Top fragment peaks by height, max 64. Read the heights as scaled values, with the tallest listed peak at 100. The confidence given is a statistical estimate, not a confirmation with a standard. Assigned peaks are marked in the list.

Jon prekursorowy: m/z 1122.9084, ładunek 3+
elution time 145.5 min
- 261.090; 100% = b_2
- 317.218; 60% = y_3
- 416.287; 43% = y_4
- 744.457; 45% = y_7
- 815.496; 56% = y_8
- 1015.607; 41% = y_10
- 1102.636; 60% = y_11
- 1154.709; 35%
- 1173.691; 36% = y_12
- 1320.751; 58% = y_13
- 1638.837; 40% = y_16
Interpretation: MEVLDYPLLANNNIGAGC(cam)TFASSIASQIVLGK [strong, 90%]
Modified residues: carbamidomethylation on C18; Calculated monoisotopic mass: 3365.6999 Da; Precursor error: +1.0 ppm; Matched intensity: 94%; Species: Streptococcus mutans; Measured neutral mass: 3365.703 Da

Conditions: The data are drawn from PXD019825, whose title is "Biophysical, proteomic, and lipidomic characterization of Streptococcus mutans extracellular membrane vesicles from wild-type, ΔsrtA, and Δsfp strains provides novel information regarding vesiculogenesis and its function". This one is from Streptococcus mutans serotype C. Experimental condition: material: cytoplasmic membrane; medium: Terleckyj defined medium; genotype: sfp deletion. Digestion was done with trypsin. Tandem mass spectra were obtained on Q Exactive HF.